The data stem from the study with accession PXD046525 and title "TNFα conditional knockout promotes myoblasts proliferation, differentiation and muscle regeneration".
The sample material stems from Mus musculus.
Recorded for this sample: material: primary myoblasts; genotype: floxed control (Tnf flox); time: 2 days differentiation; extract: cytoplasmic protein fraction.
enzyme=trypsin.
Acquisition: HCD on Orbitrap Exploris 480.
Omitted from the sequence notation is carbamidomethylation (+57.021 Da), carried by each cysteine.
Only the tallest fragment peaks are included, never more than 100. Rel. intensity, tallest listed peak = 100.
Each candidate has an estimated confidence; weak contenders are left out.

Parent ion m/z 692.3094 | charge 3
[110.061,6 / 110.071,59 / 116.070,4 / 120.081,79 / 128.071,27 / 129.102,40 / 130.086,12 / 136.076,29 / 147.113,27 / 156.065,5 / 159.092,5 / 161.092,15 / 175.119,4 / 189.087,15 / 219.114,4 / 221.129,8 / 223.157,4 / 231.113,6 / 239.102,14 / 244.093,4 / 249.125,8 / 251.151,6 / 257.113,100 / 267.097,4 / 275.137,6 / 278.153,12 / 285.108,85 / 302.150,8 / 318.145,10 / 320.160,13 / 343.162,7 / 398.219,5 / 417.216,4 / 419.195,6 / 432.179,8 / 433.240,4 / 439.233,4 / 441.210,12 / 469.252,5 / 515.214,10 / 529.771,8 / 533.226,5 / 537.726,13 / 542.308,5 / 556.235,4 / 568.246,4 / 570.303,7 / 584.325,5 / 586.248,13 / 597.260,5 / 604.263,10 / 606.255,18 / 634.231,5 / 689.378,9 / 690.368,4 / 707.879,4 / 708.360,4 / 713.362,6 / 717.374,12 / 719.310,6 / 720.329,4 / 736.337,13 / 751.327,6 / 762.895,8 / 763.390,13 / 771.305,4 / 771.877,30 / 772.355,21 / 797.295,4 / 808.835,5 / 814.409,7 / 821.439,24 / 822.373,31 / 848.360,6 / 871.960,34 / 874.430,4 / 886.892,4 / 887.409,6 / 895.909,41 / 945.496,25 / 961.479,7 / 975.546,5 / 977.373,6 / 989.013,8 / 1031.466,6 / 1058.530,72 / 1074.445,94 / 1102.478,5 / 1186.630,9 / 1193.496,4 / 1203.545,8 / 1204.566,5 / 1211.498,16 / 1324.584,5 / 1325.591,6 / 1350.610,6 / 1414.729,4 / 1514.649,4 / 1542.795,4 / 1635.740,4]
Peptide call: (+26)-EEFTAFLHPEEYDYMK
Assignment confidence: 0.90
Modifications: an acetaldehyde adduct on the N-terminus
Monoisotopic mass: 2073.9030 Da
Intensity explained: 64%
Cleavages seen: 15 of 15
Protein match: Calumenin (Calu, O35887)
Residues: 174-189
Fragment ions:
110.07  immonium H
120.08  immonium F
128.07  a1
129.10  y1-H2O
130.09  y1-NH3
136.08  immonium Y
147.11  y1
156.07  b1
219.11  int AF
221.13  int FT-CO
223.16  int LH-CO
231.11  int FT-H2O
249.13  int FT
251.15  int LH
257.11  a2
267.10  b2-H2O
278.15  y2
285.11  b2
302.15  int FTA-H2O
320.16  int FTA
398.22  int FLH
432.18  b3
441.21  y3
515.21  b4-H2O
533.23  b4
537.73  y8 2+
556.24  y4
586.25  b5-H2O
597.26  y9-H2O 2+
604.26  b5
606.26  y9 2+
634.23  int PEEYD
719.31  y5
736.34  y11 2+
751.33  b6
797.30  int PEEYDY
808.84  b13-H2O 2+
822.37  y13 2+
848.36  y6
886.89  y14-H2O 2+
887.41  y14-NH3 2+
895.91  y14 2+
977.37  y7
1074.45  y8
1193.50  y9-H2O
1211.50  y9
1324.58  y10
1325.59  y10 M+1